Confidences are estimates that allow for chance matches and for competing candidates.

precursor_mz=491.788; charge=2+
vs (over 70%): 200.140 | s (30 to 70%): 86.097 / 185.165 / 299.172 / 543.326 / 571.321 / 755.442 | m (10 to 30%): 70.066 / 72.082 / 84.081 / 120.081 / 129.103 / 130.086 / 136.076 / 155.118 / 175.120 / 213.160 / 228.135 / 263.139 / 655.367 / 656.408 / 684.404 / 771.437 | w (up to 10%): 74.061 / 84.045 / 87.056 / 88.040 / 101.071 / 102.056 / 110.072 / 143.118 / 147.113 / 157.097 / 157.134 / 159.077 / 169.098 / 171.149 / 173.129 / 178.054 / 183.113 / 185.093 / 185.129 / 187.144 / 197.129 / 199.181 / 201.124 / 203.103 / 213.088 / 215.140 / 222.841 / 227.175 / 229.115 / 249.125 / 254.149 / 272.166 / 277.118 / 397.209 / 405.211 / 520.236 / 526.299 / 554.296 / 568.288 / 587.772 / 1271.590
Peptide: [+57.0215]-GIALPALDR - 0.45
Fragment assignments: 175.120 [y1], 571.321 [y5], 684.404 [y6], 755.442 [y7], 228.135 [b2], 299.172 [b3], 554.296 [y5-NH3], 87.056 [a1], 200.140 [a2], 157.134 [internal IA-CO], 169.098 [internal PA], 185.129 [internal IA], 397.209 [internal PALD], 70.066 [imm P], 86.097 [imm L/I], 88.040 [imm D]

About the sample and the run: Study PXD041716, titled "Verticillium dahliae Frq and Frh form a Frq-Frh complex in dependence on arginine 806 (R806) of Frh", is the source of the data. Species of origin: Verticillium dahliae JR2. Mycelia grown 2 days in simulated xylem medium in light; GFP-trap pull-down; chloroform-methanol extraction; trypsin digestion with RapiGest; StageTip cleanup; LC-MS/MS on Q Exactive HF (HCD); MaxQuant/Perseus label-free analysis. Recorded for this sample: strain: JR2; material: mycelium; medium: simulated xylem medium; time: 2 days; extract: GFP pull-down eluate. The proteins had been digested by trypsin. The experiment used Q Exactive HF as its mass spectrometer. Fragment peaks have been charge-reduced to 1+ wherever their charge could be determined.